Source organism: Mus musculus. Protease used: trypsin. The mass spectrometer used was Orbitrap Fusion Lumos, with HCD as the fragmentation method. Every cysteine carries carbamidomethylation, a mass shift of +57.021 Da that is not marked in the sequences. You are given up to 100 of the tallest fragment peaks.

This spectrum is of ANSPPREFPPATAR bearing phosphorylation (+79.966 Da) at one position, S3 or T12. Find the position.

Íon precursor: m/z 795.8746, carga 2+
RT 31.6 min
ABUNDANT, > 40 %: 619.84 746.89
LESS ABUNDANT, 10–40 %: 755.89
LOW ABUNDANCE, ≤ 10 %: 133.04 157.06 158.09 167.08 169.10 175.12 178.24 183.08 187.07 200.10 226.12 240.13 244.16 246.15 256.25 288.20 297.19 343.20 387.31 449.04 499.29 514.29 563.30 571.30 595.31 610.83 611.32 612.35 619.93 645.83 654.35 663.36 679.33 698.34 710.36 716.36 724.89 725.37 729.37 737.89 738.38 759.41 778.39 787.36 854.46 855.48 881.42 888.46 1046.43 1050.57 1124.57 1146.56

Checked against y6 at 612.35, y11^2 at 619.84 and y7 at 759.41: S3 fits, no fit for T12. The modification is placed on S3, which gives ANS[Phospho]PPREFPPATAR.

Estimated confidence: 99%
Peak labels:
  158.09 a2
  169.10 PA internal
  175.12 y1
  246.15 y2
  571.30 y10^2
  595.31 y6-NH3
  610.83 y11-H2O^2
  611.32 y11-NH3^2
  612.35 y6
  619.84 y11^2
  654.35 y12-H3PO4^2
  746.89 precursor-H3PO4^2
  759.41 y7
  787.36 precursor-NH3^2
  881.42 b8-H3PO4
  888.46 y8
  1146.56 b11-H3PO4